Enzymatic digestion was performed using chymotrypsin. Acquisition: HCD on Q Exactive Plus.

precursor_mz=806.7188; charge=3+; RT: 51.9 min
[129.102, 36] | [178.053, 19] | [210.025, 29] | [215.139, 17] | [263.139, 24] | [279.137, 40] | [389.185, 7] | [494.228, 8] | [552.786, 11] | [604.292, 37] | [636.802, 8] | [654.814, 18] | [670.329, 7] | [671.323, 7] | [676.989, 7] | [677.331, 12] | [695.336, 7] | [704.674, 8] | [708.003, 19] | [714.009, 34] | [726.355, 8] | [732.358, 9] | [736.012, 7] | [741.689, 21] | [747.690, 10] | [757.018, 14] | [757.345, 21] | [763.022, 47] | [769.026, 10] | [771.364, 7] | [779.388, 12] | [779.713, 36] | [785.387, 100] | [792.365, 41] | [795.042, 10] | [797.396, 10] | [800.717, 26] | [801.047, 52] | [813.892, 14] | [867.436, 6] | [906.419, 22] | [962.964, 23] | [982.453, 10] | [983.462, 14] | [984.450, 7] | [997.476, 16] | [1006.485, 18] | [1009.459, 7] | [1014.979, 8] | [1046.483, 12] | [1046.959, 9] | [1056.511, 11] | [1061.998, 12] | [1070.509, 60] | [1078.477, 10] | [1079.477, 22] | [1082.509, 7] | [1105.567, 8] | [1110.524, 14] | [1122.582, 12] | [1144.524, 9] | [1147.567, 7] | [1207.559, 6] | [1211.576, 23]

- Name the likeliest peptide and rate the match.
  SSSKRMN[+0.9840]TGEKTTMRDLSQM[+15.9949]L
Match probability: 98%
Competing matches: nothing close

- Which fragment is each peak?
  y2+ 279.137; y4+ 494.228; y9+ 1110.524; y10+ 1211.576; y14++ 813.892; y17++ 1014.979; b7+ 792.365; b10+ 1079.477; b11++ 604.292; b12++ 654.814; b16++ 906.419; b17++ 962.964; b18++ 1006.485; b19++ 1070.509; y2-CH4SO+ 215.139; y3-H2O+ 389.185; b18-H2O++ 997.476; b19-NH3++ 1061.998; p-CH4SO+++ 785.387; p-H2O+++ 800.717; p-NH3+++ 801.047

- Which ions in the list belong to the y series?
  y2, y4, y9, y10, y14 and y17.